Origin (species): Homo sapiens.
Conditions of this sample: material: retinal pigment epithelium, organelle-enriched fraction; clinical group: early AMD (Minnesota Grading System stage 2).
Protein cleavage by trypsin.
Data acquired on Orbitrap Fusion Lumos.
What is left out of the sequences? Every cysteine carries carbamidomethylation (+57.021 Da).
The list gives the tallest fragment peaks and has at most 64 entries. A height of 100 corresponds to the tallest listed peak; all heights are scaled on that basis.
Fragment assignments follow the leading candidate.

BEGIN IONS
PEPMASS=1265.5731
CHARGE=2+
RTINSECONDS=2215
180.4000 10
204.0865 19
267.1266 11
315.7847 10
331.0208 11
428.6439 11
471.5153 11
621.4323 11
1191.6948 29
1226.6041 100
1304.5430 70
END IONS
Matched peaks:
  1226.60 y11
  1304.54 b11
Putative peptide: DEDGFLYMVYASQETFGMKLSV (tentative, 60%) / other (tentative, 40%)
Precursor neutral mass: 2529.132 Da